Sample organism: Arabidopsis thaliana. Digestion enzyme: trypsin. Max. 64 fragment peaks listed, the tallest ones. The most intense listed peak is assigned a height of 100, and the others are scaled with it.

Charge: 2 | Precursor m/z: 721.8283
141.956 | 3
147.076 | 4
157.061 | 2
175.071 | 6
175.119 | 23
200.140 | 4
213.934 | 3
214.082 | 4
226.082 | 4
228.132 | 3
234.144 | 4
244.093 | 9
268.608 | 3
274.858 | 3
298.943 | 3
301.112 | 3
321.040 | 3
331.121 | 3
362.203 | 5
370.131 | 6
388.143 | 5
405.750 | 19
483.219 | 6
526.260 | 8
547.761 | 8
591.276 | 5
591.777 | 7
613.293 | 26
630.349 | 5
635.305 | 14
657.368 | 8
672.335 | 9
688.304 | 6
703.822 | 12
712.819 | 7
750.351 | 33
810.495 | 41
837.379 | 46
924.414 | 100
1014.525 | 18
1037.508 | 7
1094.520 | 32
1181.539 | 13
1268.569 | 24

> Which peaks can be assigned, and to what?
175.119 y_1, 526.260 y_4, 613.293 y_5, 750.351 y_6, 837.379 y_7, 924.414 y_8, 1037.508 y_9, 1094.520 y_10, 547.761 y_10^2, 1181.539 y_11, 591.276 y_11^2, 1268.569 y_12, 175.071 b_2, 157.061 b_2-H2O, 244.093 b_3-H2O, 331.121 b_4-H2O, 388.143 b_5-H2O, 147.076 a_2, 712.819 precursor-H2O^2

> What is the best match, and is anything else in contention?
SSSSGLSSHSSTYR
Certainty: near certain, 99%
Other contenders: -

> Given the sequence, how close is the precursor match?
Calculated m/z: 721.8290; error: -0.9 ppm.

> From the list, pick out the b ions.
b2.

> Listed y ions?
y1, y4, y5, y6, y7, y8, y9, y10, y11 and y12.

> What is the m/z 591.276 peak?
That peak, m/z 591.276, is y_11^2: the last 11 residues (SGLSSHSSTYR), charge 2+.